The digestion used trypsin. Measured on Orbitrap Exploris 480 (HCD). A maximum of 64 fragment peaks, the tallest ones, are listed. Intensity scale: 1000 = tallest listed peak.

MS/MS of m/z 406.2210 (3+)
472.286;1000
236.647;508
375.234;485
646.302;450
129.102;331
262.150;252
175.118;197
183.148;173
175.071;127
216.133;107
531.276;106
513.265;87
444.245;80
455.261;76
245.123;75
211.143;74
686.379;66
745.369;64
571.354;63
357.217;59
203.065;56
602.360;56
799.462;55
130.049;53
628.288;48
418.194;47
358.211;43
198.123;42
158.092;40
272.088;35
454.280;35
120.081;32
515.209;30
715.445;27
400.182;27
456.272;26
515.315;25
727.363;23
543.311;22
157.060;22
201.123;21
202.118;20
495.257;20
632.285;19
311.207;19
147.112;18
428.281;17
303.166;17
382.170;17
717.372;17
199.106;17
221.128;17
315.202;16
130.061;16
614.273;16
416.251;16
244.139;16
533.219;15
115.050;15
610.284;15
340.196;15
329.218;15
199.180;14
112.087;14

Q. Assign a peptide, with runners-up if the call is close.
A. DSSKIDVPLSR
Match confidence: confident
Not ruled out: n/a

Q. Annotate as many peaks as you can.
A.
imm. R-NH3: 112.087
y1-NH3+: 158.092
a2+: 175.071
y1+: 175.118
int(PL-CO): 183.148
int(SK-H2O): 198.123
int(LS): 201.123
b2+: 203.065
int(PL): 211.143
int(SK): 216.133
y4++: 236.647
y2-H2O+: 244.139
y2-NH3+: 245.123
y2+: 262.150
b3-H2O+: 272.088
int(SSK): 303.166
int(SKI-H2O): 311.207
int(SKI): 329.218
y3-NH3+: 358.211
y3+: 375.234
b4-H2O+: 400.182
int(SSKI): 416.251
b4+: 418.194
int(SKID): 444.245
y4-H2O+: 454.280
y4-NH3+: 455.261
y4+: 472.286
b5-H2O+: 513.265
b5+: 531.276
y5+: 571.354
b6-H2O+: 628.288
b6+: 646.302
y6+: 686.379
a7+: 717.372
b7-H2O+: 727.363
b7+: 745.369
y7+: 799.462

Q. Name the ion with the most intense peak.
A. The ion observed at m/z 472.286 is y4+. It represents the last 4 residues (PLSR), charge 1+.

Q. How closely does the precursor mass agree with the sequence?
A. The calculated value is m/z 406.2226, and the resulting error is -3.9 ppm.

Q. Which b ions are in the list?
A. b2, b4, b5, b6 and b7.